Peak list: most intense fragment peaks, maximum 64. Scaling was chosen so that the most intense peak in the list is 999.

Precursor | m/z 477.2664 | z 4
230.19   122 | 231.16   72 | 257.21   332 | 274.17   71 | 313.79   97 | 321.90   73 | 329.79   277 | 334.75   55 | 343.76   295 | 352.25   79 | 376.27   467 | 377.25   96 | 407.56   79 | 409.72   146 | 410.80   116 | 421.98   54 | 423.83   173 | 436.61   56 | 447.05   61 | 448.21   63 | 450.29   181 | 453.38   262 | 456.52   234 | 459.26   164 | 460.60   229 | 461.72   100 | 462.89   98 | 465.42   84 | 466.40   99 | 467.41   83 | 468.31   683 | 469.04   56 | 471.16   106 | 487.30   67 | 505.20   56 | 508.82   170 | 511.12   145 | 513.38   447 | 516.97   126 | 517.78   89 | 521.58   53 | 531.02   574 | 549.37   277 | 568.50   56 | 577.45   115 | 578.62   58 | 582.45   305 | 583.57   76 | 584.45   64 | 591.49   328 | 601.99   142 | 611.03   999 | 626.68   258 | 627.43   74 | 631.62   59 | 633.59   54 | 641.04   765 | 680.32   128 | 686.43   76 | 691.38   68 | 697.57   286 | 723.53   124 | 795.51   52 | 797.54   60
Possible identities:
  (tmt)-AFTHC(cam)STFVLHK(tmt), probability 0.99
PTMs: a TMT 6/10/11-plex tag on the N-terminus, carbamidomethylation on C5 and a TMT 6/10/11-plex tag on K12 | Elemental formula: C82[13C]8H138N20[15N]2O21S | Mass error: +1.5 ppm | Explained intensity: 51% | Bond coverage: 8 of 11 | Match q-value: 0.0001 | Protein match: Zinc finger protein 543 (ZNF543, Q08ER8) | Position in protein: 431-442 | Order taken from the database: A1-F2, S6-F8
Labelled peaks:
376.27,y1
513.38,y2
257.21,y2^2+
313.79,y3^2+
531.02,y7^2+
611.03,y8^2+
448.21,b2
549.37,b3
686.43,b4
343.76,b4^2+
423.83,b5^2+
591.49,b8^2+
641.04,b9^2+
697.57,b10^2+
508.82,b7-18^2+
582.45,b8-18^2+
377.25,y1 iso1

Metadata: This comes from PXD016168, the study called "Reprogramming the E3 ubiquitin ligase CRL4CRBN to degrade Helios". Sampled organism(s): Homo sapiens. Recorded for this sample: run type: fraction series; strain: Jurkat; material: cells; health: T-cell acute lymphoblastic leukemia cell line; time: 4 hours; tmt channels: vehicle (DMSO) x3, ALV1 1 µM, ALV2 1 µM; fraction: 21. For digestion, trypsin was used. Spectra were recorded on Orbitrap Fusion Lumos using CID fragmentation. The fragment scans are low resolution (about ±0.5 m/z).